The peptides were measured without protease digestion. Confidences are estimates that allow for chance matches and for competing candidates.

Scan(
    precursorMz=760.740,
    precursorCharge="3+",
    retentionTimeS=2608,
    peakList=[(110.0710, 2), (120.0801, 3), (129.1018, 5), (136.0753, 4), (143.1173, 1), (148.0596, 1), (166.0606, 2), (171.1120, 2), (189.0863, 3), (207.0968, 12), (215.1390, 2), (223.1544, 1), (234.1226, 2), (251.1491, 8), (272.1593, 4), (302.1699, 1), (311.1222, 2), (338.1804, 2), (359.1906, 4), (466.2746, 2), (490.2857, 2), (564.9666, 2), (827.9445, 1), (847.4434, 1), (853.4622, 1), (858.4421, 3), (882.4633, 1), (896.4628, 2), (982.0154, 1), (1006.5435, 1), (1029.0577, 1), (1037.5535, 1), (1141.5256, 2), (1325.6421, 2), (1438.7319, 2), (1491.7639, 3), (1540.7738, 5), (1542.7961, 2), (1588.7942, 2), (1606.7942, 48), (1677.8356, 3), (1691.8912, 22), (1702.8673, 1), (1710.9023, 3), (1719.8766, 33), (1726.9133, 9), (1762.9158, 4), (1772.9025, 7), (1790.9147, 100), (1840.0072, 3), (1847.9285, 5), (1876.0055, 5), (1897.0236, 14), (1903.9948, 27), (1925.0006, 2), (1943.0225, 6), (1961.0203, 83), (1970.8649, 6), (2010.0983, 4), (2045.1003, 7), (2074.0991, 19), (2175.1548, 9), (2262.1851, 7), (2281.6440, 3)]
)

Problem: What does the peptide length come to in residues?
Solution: Residue count: 21.

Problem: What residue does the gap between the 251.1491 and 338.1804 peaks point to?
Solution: The two peaks differ by 87.0313; this matches serine (S), residue mass 87.0320.

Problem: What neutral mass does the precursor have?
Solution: 2279.198 Da. Working: subtract the proton mass 1.00728 from the m/z, then multiply by 3.

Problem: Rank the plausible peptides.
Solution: IHSKPPREQLGTM(ox)DIAIGLTS
Confidence in the match: almost certain
Alternative assignments: none

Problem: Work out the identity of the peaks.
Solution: y2 207.0968, y5 490.2857, y18 1943.0225, b2 251.1491, b3 338.1804, b4 466.2746, b13 1491.7639, b14 1606.7942, b15 1719.8766, b16 1790.9147, b17 1903.9948, b18 1961.0203, b19 2074.0991, b19^2+ 1037.5535, b20 2175.1548, y2-H2O 189.0863, y3-H2O 302.1699, y4-H2O 359.1906, y18-H2O 1925.0006, b14-CH4SO 1542.7961, b14-H2O 1588.7942, b16-CH4SO 1726.9133, b16-H2O 1772.9025, b17-CH4SO 1840.0072, b18-CH4SO 1897.0236, b19-CH4SO 2010.0983, a2 223.1544, a15 1691.8912, a16 1762.9158, a17 1876.0055, int. LG-CO 143.1173, int. LG 171.1120, int. LT 215.1390, int. LGT 272.1593, immonium H 110.0710

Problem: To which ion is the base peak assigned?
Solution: Identity of m/z 1790.9147: b16 - the first 16 residues (IHSKPPREQLGTMDIA), charge 1+.

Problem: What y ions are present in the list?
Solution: y2, y5 and y18.

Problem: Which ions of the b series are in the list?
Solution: b2, b3, b4, b13, b14, b15, b16, b17, b18, b19 and b20.